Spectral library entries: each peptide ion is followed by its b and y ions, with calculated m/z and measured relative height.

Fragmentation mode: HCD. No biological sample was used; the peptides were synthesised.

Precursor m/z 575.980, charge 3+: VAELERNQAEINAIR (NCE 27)
[171.113,217] (b(2)+)
[175.119,25] (y(1)+)
[237.145,2] (y(4)++)
[288.203,10] (y(2)+)
[293.687,7] (y(5)++)
[300.155,76] (b(3)+)
[359.240,19] (y(3)+)
[406.717,4] (b(7)++)
[413.239,11] (b(4)+)
[470.746,45] (b(8)++)
[473.283,101] (y(4)+)
[506.265,21] (b(9)++)
[514.778,2] (y(9)++)
[542.282,5] (b(5)+)
[570.786,20] (b(10)++)
[586.367,112] (y(5)+)
[592.828,65] (y(10)++)
[627.328,2] (b(11)++)
[657.350,207] (y(11)++)
[698.383,10] (b(6)+)
[713.892,359] (y(12)++)
[715.410,129] (y(6)+)
[719.868,4] (b(13)++)
[778.413,1000] (y(13)++)
[786.447,66] (y(7)+)
[812.426,16] (b(7)+)
[813.932,648] (y(14)++)
[914.505,5] (y(8)+)
[940.485,14] (b(8)+)
[1011.522,15] (b(9)+)
[1028.548,5] (y(9)+)
[1140.564,28] (b(10)+)

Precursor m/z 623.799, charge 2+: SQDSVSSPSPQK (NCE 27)
[147.113,59] (y(1)+)
[216.098,627] (b(2)+)
[275.171,12] (y(2)+)
[331.125,252] (b(3)+)
[372.224,199] (y(3)+)
[418.157,141] (b(4)+)
[459.256,32] (y(4)+)
[517.225,73] (b(5)+)
[556.309,303] (y(5)+)
[580.283,35] (y(11)++)
[604.257,37] (b(6)+)
[643.341,245] (y(6)+)
[691.289,20] (b(7)+)
[730.373,970] (y(7)+)
[829.441,249] (y(8)+)
[875.374,25] (b(9)+)
[916.473,366] (y(9)+)
[1031.500,1000] (y(10)+)
[1100.485,17] (b(11)+)

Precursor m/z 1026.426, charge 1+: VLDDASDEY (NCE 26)
[182.081,16] (y(1)+)
[213.160,281] (b(2)+)
[311.124,111] (y(2)+)
[328.187,259] (b(3)+)
[426.151,84] (y(3)+)
[443.214,522] (b(4)+)
[513.183,191] (y(4)+)
[514.251,888] (b(5)+)
[584.220,190] (y(5)+)
[601.283,391] (b(6)+)
[699.247,123] (y(6)+)
[716.310,989] (b(7)+)
[814.274,169] (y(7)+)
[845.352,1000] (b(8)+)
[927.358,66] (y(8)+)

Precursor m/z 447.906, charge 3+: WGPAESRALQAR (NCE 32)
[175.119,58] (y(1)+)
[244.108,22] (b(2)+)
[246.156,10] (y(2)+)
[357.722,7] (y(6)++)
[374.215,20] (y(3)+)
[401.238,210] (y(7)++)
[465.759,71] (y(8)++)
[487.299,15] (y(4)+)
[501.278,194] (y(9)++)
[548.780,4] (b(10)++)
[549.804,589] (y(10)++)
[558.336,43] (y(5)+)
[578.315,1000] (y(11)++)